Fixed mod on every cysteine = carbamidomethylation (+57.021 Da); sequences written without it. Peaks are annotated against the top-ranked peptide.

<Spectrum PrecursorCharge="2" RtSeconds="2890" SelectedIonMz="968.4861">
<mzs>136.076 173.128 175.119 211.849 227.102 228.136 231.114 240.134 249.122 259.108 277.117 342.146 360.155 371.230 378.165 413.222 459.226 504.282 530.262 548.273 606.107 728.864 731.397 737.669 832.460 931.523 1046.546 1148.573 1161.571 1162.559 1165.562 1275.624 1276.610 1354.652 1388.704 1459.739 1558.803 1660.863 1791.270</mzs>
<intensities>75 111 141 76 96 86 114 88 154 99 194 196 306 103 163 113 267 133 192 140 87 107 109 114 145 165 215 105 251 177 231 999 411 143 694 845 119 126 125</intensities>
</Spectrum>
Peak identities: y11 at 1275.624, y13 at 1459.739, y12 at 1388.704, b3-H2O at 360.155, b4-H2O at 459.226, y10 at 1161.571, y9 at 1046.546, b2 at 277.117, b5-H2O at 530.262, y8 at 931.523, b3 at 378.165, a2 at 249.122, y7 at 832.460, y1 at 175.119, b5 at 548.273, y4 at 504.282, y14 at 1558.803, y6 at 731.397, b2-H2O at 259.108, IN internal at 228.136
Sequence: EFTVAINDDVTNLSLER
Est. probability: 99%
Molecular formula: C83H134N22O31; Monoisotopic mass: 1934.9585 Da; Mass error: -0.5 ppm; Matched intensity: 68%; Cleavages seen: 12 of 16; Protein: Pyruvate:ferredoxin oxidoreductase (nifJ, B0MBA7); Location: 386-402; Measured neutral mass: 1934.958 Da; Residues the ladder does not order: E1-F2, N12-L13, S14-E16

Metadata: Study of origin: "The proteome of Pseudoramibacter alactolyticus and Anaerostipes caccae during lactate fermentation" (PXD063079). Organisms in this study: Anaerostipes caccae and Pseudoramibacter alactolyticus. The protease used was trypsin. The instrument in this experiment was Q Exactive; ions were fragmented by HCD.